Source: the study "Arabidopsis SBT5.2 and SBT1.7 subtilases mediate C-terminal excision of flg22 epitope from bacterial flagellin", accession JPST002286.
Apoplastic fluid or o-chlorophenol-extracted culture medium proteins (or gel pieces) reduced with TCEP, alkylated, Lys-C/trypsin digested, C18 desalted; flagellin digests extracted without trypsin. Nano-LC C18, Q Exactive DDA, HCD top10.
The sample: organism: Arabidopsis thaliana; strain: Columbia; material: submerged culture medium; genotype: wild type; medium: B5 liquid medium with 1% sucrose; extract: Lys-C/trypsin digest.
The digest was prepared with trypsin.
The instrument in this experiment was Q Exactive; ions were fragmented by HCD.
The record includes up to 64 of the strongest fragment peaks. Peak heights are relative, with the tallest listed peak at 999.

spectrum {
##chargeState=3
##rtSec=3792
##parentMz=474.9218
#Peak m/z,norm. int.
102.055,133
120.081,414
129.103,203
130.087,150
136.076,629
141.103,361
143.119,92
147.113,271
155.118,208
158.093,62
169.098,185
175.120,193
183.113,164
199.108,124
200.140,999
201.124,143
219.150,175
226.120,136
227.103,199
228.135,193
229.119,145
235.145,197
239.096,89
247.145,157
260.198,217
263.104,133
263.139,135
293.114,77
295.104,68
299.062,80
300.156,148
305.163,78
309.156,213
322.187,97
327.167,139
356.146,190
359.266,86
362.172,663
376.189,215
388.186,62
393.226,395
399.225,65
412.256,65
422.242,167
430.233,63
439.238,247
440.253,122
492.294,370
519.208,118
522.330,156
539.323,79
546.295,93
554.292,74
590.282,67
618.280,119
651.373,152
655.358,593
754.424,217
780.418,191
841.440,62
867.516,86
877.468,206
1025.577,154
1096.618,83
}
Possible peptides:
  VFDLAPEEYVLK: 0.99
Molecular formula: C68H103N13O20 | Mass error: -0.5 ppm | Explained intensity: 41% | Bond coverage: 9 of 11 | Precursor neutral mass: 1421.744 Da
Fragment ions:
imm. E 102.055
imm. F 120.081
y1-H2O 129.103
y1-NH3 130.087
imm. Y 136.076
y1 147.113
a2 219.150
b2 247.145
y2 260.198
internal-DLA 300.156
internal-PEE 356.146
y3 359.266
b3 362.172
internal-FDL 376.189
y7-H2O++ 430.233
y7++ 439.238
internal-PEEY 519.208
y4 522.330
b5 546.295
internal-PEEYV 618.280
y5 651.373
y6 780.418
y7 877.468
Likely co-fragmented peptide: NIPAGTLVYVAFR/3 at m/z 474.27, with y1 175.120, b2 228.135, y2 322.187, y3 393.226, y4 492.294, b6 554.292, y5 655.358, y6 754.424, y7 867.516, y9 1025.577, y10 1096.618